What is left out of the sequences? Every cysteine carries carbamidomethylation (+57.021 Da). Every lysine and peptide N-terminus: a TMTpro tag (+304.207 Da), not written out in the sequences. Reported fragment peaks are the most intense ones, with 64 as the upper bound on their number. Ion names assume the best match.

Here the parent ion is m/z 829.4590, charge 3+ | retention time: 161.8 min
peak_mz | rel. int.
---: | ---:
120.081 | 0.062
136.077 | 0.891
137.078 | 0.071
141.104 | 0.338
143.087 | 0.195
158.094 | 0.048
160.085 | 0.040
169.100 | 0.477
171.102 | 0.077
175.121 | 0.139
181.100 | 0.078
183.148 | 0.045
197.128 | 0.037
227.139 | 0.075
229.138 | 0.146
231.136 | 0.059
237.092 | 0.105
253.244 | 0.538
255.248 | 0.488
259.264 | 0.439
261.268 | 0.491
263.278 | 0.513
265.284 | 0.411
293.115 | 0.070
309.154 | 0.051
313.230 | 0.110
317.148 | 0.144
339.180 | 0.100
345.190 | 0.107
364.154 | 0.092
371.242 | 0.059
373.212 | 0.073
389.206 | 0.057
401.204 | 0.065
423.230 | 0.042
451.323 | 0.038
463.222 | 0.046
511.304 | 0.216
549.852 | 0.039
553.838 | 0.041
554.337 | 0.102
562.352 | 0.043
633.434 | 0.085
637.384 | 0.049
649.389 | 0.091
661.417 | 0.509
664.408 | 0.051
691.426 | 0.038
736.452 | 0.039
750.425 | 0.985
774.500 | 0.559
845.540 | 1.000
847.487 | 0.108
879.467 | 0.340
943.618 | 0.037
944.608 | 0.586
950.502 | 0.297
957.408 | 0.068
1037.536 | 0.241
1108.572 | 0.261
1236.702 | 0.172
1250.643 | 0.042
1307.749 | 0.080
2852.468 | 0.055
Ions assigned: [(175.12, "y1 +R"), (750.43, "y8"), (879.47, "y9 +E"), (950.50, "y10 +A"), (1037.54, "y11 +S"), (1108.57, "y12 +A"), (1250.64, "y14 +AA"), (562.35, "b3 +IGS"), (661.42, "b4 +V"), (774.50, "b5 +L"), (845.54, "b6 +A"), (944.61, "b7 +V"), (1236.70, "b9 +YE"), (1307.75, "b10 +A"), (158.09, "y1-NH3"), (293.12, "YE internal"), (136.08, "imm(Y)")]
Best candidate: IGSVLAVYEAAASAEPAAPAPAR [99%]
Modifications: only the fixed ones | Elemental formula: C105[13C]7H181N27[15N]2O34 | Precursor error: +2.0 ppm | Bonds covered: 13 of 22 | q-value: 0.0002 | Organism: Cricetulus griseus

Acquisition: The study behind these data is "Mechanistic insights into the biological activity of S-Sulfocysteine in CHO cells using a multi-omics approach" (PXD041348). Organism(s): Cricetulus griseus. Sample conditions: run type: fraction series; strain: CHO-K1 GS; material: cells; extract: tryptic peptides, high pH reversed-phase fraction; fraction: fraction 3. The peptides result from digestion with trypsin. Acquisition was done on timsTOF Pro.